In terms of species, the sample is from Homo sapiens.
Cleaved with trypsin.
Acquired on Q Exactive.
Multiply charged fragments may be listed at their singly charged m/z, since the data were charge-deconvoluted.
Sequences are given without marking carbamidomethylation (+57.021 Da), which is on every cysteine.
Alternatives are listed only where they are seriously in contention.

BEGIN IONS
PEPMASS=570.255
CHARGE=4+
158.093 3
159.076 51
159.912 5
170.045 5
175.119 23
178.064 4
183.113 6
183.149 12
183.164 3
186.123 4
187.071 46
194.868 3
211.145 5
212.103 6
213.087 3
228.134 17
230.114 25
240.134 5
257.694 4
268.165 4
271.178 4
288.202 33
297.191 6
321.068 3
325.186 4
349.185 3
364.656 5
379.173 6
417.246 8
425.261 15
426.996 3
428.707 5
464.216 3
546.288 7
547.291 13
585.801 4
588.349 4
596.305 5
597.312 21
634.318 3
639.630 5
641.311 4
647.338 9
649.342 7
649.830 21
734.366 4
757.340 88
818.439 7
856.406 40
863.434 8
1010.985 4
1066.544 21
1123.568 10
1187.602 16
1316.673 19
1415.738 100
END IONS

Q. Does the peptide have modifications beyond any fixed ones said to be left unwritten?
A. No modifications to list.

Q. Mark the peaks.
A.
158.093,y1-NH3
175.119,y1
212.103,int(GGP)
268.165,int(GPL)
271.178,y2-NH3
288.202,y2
325.186,int(GGPL)
349.185,b3
379.173,y6²⁺
425.261,y3
428.707,y7²⁺
464.216,b4
597.312,y5
634.318,y12²⁺
757.340,y6
856.406,y7
1066.544,y9
1123.568,y10

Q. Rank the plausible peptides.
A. YGKDSCQGDSGGPLVCGDHLR - 99%

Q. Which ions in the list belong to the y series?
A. y1, y2, y3, y5, y6, y7, y9, y10 and y12.